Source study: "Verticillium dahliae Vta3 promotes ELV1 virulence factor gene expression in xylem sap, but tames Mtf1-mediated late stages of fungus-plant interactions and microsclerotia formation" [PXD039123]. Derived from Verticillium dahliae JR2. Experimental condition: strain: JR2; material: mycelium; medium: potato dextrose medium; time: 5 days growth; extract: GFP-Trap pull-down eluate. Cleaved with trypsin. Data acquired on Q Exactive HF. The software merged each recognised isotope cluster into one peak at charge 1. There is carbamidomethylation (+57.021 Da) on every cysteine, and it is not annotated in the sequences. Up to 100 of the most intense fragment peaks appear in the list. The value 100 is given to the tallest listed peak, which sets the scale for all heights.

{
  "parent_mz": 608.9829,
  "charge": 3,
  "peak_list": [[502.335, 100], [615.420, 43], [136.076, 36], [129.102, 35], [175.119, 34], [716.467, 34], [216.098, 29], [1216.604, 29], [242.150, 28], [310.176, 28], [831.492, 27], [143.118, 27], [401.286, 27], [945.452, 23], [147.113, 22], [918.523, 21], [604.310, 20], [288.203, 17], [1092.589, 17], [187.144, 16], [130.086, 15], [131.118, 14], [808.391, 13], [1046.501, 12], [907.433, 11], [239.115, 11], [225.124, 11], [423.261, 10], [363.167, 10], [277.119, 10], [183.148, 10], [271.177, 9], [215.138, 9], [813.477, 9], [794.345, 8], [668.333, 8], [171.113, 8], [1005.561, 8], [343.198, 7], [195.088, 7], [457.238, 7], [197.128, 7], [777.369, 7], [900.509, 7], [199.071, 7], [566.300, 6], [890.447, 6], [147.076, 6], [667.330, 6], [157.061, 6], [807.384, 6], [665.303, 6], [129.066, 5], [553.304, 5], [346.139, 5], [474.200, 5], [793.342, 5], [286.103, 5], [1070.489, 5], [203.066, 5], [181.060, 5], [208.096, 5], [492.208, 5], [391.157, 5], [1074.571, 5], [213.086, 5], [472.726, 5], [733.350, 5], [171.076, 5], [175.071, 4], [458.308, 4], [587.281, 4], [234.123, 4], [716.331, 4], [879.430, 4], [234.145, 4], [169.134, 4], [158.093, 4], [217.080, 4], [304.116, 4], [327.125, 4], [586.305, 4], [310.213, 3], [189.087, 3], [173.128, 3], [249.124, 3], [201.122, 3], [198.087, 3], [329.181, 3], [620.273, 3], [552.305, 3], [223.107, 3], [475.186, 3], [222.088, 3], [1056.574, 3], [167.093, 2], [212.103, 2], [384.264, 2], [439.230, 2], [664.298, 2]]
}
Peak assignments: 147.076 = int(SS-CO), 157.061 = int(SS-H2O), 158.093 = y1-NH3, 175.071 = int(SS), 175.119 = y1, 187.144 = int(TL-CO), 189.087 = int(ES-CO), 197.128 = int(TL-H2O), 198.087 = int(TN-H2O), 199.071 = int(ES-H2O), 203.066 = int(SD), 215.138 = int(TL), 216.098 = int(TN), 217.080 = int(ES), 225.124 = b2-NH3, 242.150 = b2, 249.124 = int(FE-CO), 271.177 = y2-NH3, 277.119 = int(FE), 286.103 = int(ESS-H2O), 288.203 = y2, 304.116 = int(ESS), 343.198 = b3, 363.167 = int(TNF), 384.264 = y3-NH3, 401.286 = y3, 439.230 = b4-H2O, 457.238 = b4, 492.208 = int(TNFE), 502.335 = y4, 586.305 = b5-H2O, 587.281 = b5-NH3, 604.310 = b5, 615.420 = y5, 716.331 = b6-NH3, 716.467 = y6, 733.350 = b6, 813.477 = y7-H2O, 831.492 = y7, 900.509 = y8-H2O, 918.523 = y8, 1005.561 = y9, 1074.571 = y10-H2O, 1092.589 = y10
Candidate sequences:
- LQTNFESSSDTLTLLR, 99%
Elemental formula: C78H129N21O29
Precursor mass error: +0.2 ppm
Explained intensity: 55%
Order not shown by the fragments: L1-Q2